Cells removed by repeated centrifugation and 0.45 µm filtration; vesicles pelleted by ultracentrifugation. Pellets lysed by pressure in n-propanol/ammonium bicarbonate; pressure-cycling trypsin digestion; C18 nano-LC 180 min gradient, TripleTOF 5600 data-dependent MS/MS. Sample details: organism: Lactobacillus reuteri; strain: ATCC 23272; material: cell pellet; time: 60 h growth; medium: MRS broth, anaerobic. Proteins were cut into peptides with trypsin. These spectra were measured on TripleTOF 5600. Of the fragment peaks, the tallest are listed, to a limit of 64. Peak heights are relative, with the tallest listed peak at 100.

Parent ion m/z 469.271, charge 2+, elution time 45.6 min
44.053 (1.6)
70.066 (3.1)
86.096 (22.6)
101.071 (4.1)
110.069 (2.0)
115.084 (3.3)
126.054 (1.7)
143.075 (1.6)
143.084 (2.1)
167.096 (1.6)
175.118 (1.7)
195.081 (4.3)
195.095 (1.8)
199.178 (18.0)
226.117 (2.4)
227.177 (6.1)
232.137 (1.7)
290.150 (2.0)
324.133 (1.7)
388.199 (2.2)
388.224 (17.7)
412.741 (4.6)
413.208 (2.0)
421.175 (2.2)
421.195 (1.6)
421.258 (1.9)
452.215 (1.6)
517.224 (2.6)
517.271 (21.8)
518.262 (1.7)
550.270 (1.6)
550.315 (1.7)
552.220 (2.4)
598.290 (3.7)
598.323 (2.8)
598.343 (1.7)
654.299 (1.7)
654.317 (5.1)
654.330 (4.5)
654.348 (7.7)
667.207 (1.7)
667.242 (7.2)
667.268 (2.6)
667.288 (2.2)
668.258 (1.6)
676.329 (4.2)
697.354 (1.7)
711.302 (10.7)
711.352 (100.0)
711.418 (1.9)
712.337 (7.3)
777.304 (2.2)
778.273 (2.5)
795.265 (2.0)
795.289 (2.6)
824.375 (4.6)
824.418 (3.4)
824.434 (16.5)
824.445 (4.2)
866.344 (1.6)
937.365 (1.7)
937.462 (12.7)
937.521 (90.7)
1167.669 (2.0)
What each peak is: 175.118 y1, 232.137 y2, 388.224 y4, 517.271 y5, 654.330 y6, 711.352 y7, 824.434 y8, 227.177 b2, 421.258 b4, 550.315 b5, 199.178 a2, 937.521 prec, 324.133 internal GHE, 86.096 imm L/I, 110.069 imm H
Shortlist:
- IIGHEGVGR (99%)
Modifications: none | Formula: C40H68N14O12 | Share of listed intensity explained: 66% | Bonds covered: 7 of 8 | Protein match: Alcohol dehydrogenase (Lreu_1496, A5VLL8) | Position in protein: 57-65 | Taxon: Limosilactobacillus reuteri | Stretches of unproven order: G6-V7